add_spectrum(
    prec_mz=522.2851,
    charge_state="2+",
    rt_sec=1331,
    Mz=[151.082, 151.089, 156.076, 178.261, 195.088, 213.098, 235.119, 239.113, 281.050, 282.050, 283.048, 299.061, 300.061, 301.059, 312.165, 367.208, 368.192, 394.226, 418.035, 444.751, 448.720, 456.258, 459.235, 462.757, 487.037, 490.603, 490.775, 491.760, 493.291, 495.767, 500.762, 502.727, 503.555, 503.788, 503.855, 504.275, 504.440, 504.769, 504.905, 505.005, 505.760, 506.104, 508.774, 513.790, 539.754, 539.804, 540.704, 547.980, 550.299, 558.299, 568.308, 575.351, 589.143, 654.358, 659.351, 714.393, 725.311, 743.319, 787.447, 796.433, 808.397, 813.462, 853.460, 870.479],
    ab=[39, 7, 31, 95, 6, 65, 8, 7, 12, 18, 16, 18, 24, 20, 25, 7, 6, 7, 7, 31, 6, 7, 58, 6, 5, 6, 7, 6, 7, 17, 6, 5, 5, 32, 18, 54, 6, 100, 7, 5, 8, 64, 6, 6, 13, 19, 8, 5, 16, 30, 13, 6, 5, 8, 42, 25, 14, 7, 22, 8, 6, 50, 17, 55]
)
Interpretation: QQKTVFVGH
Posterior probability: 0.99
Modified residues: none
Monoisotopic mass: 1042.5560 Da
From protein: Guanine nucleotide-binding protein G(I)/G(S)/G(T) subunit beta-3 (GNB3, P16520)
Residues: 175-183
Organism: Homo sapiens
Precursor neutral mass: 1042.556 Da
Annotated peaks: 156.076 is y1, 195.088 is y2-H2O, 213.098 is y2, 239.113 is b2-H2O, 312.165 is y3, 367.208 is b3-H2O, 368.192 is b3-NH3, 394.226 is y7^2, 444.751 is b8^2, 459.235 is y4, 558.299 is y5, 568.308 is b5-NH3, 659.351 is y6, 714.393 is b6-H2O, 787.447 is y7, 813.462 is b7-H2O, 870.479 is b8-H2O

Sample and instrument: Source organism: Homo sapiens. No enzymatic digestion preceded the measurement of these peptides. MS instrument: Orbitrap Fusion Lumos | fragmentation: CID.